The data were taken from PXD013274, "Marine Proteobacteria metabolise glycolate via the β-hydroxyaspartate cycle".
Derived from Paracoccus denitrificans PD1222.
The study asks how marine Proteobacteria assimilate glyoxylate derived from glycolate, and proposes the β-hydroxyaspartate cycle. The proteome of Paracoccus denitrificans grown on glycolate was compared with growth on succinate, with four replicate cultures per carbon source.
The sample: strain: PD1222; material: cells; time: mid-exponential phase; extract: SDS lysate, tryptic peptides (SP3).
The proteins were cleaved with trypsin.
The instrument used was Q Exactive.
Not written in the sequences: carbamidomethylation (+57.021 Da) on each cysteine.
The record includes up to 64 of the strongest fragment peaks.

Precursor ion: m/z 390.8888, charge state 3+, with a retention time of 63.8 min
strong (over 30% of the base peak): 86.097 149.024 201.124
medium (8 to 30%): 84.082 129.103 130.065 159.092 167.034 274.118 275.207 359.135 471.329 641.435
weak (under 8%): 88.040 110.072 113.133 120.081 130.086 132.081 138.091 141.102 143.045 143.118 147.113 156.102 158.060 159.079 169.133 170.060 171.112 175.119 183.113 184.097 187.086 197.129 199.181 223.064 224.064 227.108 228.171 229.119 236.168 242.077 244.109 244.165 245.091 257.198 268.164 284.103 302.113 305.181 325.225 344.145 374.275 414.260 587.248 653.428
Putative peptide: DLDWGIPVKK
P(correct): 0.99
Next best: nothing close
Formula: C55H87N13O15 | Monoisotopic mass: 1169.6445 Da | Matched intensity: 60% | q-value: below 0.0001 | Protein: Methionine--tRNA ligase (metG, A1B3P3) | Protein positions: 236-245 | Organism: Paracoccus denitrificans
Identified fragments: 147.113 y1, 275.207 y2, 374.275 y3, 471.329 y4, 236.168 y4^2, 641.435 y6, 414.260 y7^2, 229.119 b2, 344.145 b3, 587.248 b5, 129.103 y1-18, 130.086 y1-17, 257.198 y2-18, 88.040 a1, 201.124 a2, 143.118 int(GI-28), 169.133 int(PV-28), 171.112 int(GI), 197.129 int(PV), 228.171 int(VK), 244.109 int(WG), 268.164 int(GIP), 274.118 int(DW-28), 302.113 int(DW), 325.225 int(PVK), 359.135 int(DWG), 84.082 imm. K-17, 86.097 imm. L/I, 159.092 imm. W